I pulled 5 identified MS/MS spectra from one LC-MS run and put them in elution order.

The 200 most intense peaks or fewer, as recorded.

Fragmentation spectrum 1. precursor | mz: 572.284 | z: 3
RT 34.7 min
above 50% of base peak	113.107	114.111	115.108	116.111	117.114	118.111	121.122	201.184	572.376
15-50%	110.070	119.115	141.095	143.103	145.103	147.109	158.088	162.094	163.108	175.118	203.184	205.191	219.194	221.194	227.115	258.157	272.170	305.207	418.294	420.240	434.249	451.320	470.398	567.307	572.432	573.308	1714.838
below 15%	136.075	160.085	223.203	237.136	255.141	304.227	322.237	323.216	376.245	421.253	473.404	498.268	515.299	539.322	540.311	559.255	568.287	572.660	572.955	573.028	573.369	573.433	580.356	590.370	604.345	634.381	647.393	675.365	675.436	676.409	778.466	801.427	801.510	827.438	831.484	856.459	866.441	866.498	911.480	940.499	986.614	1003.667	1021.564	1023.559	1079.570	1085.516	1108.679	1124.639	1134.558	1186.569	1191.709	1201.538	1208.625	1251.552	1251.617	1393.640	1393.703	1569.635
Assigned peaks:
y1 +R 175.118
y2 +P 272.170
y4 +SR 515.299
y4++ 258.157
b1 +(+304.21)-D 420.240
b2 +F 567.307
b4 +PY 827.438
b6 +EE 1085.516
y2-NH3 255.141
y4-NH3 498.268
a2 539.322
parent 1714.838
immonium Y 136.075
reporter 113.107
reporter 114.111
reporter 115.108
reporter 116.111
reporter 117.114
reporter 118.111
reporter 119.115
reporter 121.122
Suggested sequence: (+304.21)-DFPYEEDSRPR [confident]
Modifications: an iTRAQ 8-plex tag on the N-terminus | Chemical formula: C68[13C]7H111N20[15N]O25 | Organism: Homo sapiens | Measured neutral mass: 1713.830 Da

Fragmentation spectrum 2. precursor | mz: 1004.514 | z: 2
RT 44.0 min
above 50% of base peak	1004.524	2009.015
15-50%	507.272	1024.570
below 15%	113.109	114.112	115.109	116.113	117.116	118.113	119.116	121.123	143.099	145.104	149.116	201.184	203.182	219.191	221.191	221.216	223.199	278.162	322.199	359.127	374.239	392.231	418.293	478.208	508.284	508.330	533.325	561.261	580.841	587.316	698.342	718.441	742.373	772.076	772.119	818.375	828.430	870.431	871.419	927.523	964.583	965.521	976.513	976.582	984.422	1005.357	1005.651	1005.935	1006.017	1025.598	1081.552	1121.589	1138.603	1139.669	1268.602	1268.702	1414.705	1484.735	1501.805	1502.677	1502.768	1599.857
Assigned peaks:
y4 587.316
y7 +VLQ 927.523
y8 +P 1024.570
y9 +N 1138.603
y11 +FE 1414.705
b2 +(+304.21)-SD 507.272
b5 +SFE 870.431
y5-NH3 698.342
y9-NH3 1121.589
y12-NH3 1484.735
y12-H2O++ 742.373
reporter 113.109
reporter 114.112
reporter 115.109
reporter 116.113
reporter 117.116
reporter 118.113
reporter 119.116
Suggested sequence: (+304.21)-SDSFENPVLQQHFR [fairly confident]
Modifications: an iTRAQ 8-plex tag on the N-terminus | Chemical formula: C82[13C]7H134N25[15N]O27 | Organism: Homo sapiens | Measured neutral mass: 2007.013 Da

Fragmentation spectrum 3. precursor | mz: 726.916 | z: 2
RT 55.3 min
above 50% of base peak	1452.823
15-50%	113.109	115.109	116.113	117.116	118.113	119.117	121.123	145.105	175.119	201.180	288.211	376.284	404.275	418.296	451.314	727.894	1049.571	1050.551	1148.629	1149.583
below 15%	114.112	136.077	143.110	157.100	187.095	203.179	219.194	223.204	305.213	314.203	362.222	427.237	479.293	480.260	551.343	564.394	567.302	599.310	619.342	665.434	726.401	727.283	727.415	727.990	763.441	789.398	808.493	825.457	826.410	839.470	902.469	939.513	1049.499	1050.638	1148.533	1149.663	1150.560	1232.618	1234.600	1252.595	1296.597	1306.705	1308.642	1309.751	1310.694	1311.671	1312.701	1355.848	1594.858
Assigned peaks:
y1 +R 175.119
y7 789.398
y8 +L 902.469
b1 +(+304.21)-V 404.275
b2 +F 551.343
b5 +LSG 808.493
b6 +M 939.513
a1 376.284
reporter 113.109
reporter 114.112
reporter 115.109
reporter 116.113
reporter 117.116
reporter 118.113
reporter 119.117
Suggested sequence: (+304.21)-VFLSGMPELR [fairly confident]
Modifications: an iTRAQ 8-plex tag on the N-terminus | Chemical formula: C59[13C]7H109N16[15N]O17S | Measured neutral mass: 1451.817 Da

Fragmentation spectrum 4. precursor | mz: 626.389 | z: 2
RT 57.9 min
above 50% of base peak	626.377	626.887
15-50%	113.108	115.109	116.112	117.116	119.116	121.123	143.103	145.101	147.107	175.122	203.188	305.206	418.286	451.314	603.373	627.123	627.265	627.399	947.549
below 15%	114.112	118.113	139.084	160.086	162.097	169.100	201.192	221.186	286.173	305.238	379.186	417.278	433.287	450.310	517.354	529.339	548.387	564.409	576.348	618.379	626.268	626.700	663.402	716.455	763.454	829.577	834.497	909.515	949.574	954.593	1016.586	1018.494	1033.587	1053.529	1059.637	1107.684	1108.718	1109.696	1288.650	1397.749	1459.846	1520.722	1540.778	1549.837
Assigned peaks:
y1 +R 175.122
y6 763.454
y7 +A 834.497
b3 +(+304.21)-LAN 603.373
b4 +I 716.455
b7-H2O 1059.637
reporter 113.108
reporter 114.112
reporter 115.109
reporter 116.112
reporter 117.116
reporter 118.113
reporter 119.116
reporter 121.123
Suggested sequence: (+304.21)-LANILFTR [fairly confident]
Modifications: an iTRAQ 8-plex tag on the N-terminus | Chemical formula: C51[13C]7H98N15[15N]O14 | Organism: Homo sapiens | Measured neutral mass: 1250.763 Da

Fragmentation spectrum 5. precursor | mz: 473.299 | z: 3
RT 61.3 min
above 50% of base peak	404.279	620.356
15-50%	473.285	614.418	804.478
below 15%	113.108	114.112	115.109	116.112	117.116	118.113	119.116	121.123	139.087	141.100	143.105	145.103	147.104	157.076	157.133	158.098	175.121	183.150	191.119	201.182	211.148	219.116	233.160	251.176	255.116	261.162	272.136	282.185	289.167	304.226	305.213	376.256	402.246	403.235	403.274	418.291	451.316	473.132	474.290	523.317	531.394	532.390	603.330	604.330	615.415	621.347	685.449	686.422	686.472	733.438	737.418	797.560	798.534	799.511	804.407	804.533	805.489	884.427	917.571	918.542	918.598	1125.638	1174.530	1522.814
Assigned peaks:
y1 +R 175.121
y2 +N 289.167
y3 +L 402.246
y5 +FA 620.356
y6 +L 733.438
y7 +A 804.478
y8 +L 917.571
b1 +(+304.21)-V 404.279
b3 +PL 614.418
b4 +A 685.449
b5 +L 798.534
y2-NH3 272.136
y5-NH3 603.330
int(FA-CO) 191.119
int(FA) 219.116
int(LF) 261.162
int(PLA) 282.185
int(ALFA) 403.235
intact tag 305.213
reporter 113.108
reporter 114.112
reporter 115.109
reporter 116.112
reporter 117.116
reporter 118.113
reporter 119.116
reporter 121.123
y5-NH3 isotope 604.330
Suggested sequence: (+304.21)-VPLALFALNR [confident]
Modifications: an iTRAQ 8-plex tag on the N-terminus | Chemical formula: C60[13C]7H112N17[15N]O15 | Organism: Homo sapiens | Measured neutral mass: 1416.875 Da

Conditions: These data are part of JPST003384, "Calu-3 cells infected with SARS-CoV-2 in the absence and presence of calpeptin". Species: Homo sapiens. Sample details: strain: Calu-3; material: cells. Digestion: trypsin. Measurements were performed with TripleTOF 5600 as the instrument.